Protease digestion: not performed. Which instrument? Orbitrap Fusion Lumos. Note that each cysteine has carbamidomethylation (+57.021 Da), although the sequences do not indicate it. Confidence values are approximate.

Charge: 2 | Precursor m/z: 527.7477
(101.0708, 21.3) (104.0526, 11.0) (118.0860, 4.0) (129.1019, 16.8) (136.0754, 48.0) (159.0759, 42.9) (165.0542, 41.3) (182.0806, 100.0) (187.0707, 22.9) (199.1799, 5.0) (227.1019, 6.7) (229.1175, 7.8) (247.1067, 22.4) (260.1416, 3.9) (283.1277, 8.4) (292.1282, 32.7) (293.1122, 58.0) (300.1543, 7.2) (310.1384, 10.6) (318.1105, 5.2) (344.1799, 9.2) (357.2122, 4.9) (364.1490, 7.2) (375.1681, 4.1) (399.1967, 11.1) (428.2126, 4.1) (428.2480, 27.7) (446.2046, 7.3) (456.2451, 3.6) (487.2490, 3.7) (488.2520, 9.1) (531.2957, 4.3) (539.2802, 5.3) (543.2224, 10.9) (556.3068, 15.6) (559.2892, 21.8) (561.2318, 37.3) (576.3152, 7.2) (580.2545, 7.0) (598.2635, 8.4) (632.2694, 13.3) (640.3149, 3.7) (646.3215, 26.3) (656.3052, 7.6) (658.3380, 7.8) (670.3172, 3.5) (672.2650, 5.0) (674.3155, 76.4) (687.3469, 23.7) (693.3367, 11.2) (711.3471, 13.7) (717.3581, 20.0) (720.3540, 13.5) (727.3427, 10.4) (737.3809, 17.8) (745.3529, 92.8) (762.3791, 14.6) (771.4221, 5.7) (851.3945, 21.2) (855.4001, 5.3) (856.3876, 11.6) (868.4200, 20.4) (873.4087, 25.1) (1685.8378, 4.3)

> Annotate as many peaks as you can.
Q immonium at 101.0708; M immonium at 104.0526; Y immonium at 136.0754; a2 at 159.0759; y1 at 182.0806; b2 at 187.0707; DL internal at 229.1175; MK internal at 260.1416; y2-H2O at 292.1282; y2-NH3 at 293.1122; DLA internal at 300.1543; y2 at 310.1384; b3 at 318.1105; KDL internal at 357.2122; y3-NH3 at 364.1490; MKD internal at 375.1681; DLAQ internal at 428.2126; KDLA internal at 428.2480; b4 at 446.2046; MKDL internal at 488.2520; b5-H2O at 543.2224; b5 at 561.2318; a6 at 646.3215; b6-H2O at 656.3052; b6 at 674.3155; a7 at 717.3581; y6-NH3 at 720.3540; b7-H2O at 727.3427; y6 at 737.3809; b7 at 745.3529; y7-NH3 at 851.3945; b8-H2O at 855.4001; b8-NH3 at 856.3876; y7 at 868.4200; b8 at 873.4087

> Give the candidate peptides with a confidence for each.
DAMKDLAQY, 99%

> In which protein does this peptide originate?
Guanine nucleotide exchange factor VAV3 (VAV3, Q9UKW4, Homo sapiens), residues 359 to 367.

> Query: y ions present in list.
y1, y2, y6 and y7.

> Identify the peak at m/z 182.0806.
The ion observed at m/z 182.0806 is y1. It represents the last residue (Y), charge 1+.

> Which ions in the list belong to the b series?
b2, b3, b4, b5, b6, b7 and b8.